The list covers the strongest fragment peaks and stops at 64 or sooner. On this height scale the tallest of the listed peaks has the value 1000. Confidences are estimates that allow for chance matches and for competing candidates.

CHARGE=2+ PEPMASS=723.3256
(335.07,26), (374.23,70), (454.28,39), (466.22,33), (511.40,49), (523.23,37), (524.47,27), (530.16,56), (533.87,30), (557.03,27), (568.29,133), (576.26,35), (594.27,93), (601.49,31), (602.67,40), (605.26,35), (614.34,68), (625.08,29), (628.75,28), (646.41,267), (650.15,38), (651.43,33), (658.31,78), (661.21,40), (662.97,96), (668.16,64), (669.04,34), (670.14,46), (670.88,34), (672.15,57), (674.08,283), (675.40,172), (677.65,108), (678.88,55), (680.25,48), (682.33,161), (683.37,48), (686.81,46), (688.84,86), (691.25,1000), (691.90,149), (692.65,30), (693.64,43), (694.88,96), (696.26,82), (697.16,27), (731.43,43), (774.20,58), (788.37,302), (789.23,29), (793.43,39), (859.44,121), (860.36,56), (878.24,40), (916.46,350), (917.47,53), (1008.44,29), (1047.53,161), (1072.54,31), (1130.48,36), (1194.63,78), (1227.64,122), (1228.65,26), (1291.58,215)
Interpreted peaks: 374.23 = y4, 511.40 = y5 +H, 568.29 = y6 +G, 731.43 = y7 +Y, 788.37 = y8 +G, 859.44 = y9 +A, 916.46 = y10 +G, 1047.53 = y11 +M, 1194.63 = y12 +M[Oxidation], 1291.58 = y13 +P, 646.41 = y13++, 694.88 = y14++ +P, 530.16 = b5, 658.31 = b7 +GA, 878.24 = b9 +GY, 1072.54 = b11 +GH, 789.23 = y8 iso1
Hits:
1. GPPM[Oxidation]MGAGYGHGAAR, probability 95%
Mods: oxidation on M4 | Formula: C60H92N20O18S2 | Precursor mass error: +1.8 ppm | Precursor neutral mass: 1444.637 Da | Residues whose order the peaks leave open: G12-R15

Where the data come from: Species listed for the study: Mus musculus and Rattus norvegicus. The sample: material: brain membrane fraction; treatment: affinity purification with anti-XKR6; method: Orbitrap Elite, CID top10. Protease used: trypsin. The spectra were recorded with CID fragmentation. Fragment tolerance: 0.5 m/z.